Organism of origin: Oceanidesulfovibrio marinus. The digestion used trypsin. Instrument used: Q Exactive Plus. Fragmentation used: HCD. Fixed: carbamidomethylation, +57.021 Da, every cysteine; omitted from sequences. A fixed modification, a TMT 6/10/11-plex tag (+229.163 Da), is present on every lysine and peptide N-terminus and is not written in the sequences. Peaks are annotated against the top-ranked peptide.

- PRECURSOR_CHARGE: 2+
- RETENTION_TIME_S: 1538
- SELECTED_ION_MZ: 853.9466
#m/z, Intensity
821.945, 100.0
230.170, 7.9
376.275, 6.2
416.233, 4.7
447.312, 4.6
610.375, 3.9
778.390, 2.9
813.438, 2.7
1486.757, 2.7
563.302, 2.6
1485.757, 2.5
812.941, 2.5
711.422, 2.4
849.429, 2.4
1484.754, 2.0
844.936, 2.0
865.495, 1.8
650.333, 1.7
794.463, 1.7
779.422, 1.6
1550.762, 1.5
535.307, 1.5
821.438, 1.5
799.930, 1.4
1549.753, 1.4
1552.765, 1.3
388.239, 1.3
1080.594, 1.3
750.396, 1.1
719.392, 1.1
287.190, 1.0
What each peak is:
376.275  y(1) +K
447.312  y(2) +A
610.375  y(3) +Y
711.422  y(4) +T
287.190  b(1) +G
416.233  b(2) +E
563.302  b(3) +F
650.333  b(4) +S
778.390  b(5) +Q
849.429  b(6) +A
794.463  y(5)-CH4SO
865.495  y(6)-CH4SO
388.239  a(2)
535.307  a(3)
750.396  a(5)
821.438  a(6)
821.945  precursor-CH4SO(2+)
844.936  precursor-H2O(2+)
230.170  whole tag
Candidate: GEFSQAM[+15.9949]TYAK - confident, 99%
Error: +2.1 ppm; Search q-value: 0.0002; Source protein: Methionine synthase (E8L03_04845, A0ABX6NCH0); Location: 321-331